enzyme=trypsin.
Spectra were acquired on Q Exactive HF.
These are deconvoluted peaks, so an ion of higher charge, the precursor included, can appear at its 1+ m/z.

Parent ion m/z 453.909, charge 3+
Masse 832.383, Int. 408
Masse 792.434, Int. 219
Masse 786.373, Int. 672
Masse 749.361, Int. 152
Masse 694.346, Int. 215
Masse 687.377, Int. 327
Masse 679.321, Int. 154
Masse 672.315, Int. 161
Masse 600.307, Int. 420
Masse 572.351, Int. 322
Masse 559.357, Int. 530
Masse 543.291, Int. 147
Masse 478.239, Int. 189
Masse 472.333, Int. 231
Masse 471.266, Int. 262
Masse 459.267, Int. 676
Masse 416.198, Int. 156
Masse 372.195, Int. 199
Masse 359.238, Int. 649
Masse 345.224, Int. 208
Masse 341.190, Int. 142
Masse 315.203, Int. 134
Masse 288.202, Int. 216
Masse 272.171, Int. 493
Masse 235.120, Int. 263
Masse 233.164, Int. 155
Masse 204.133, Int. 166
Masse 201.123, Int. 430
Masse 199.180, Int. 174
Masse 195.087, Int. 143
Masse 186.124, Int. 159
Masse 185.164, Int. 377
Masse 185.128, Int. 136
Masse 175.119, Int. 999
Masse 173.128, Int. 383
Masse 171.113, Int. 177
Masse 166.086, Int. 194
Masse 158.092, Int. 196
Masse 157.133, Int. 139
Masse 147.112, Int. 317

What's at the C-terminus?
R (arginine).

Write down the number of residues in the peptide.
The peptide has 12 residues.

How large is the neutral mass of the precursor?
M = (m/z − 1.00728) × 3 = 1358.705 Da.

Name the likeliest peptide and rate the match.
KADVEEESLALR [secure]

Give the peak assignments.
y(1)-NH3 158.092, y(1) 175.119, y(2) 288.202, y(3) 359.238, y(4) 472.333, y(5) 559.357, b(6) 672.315

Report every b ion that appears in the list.
b6.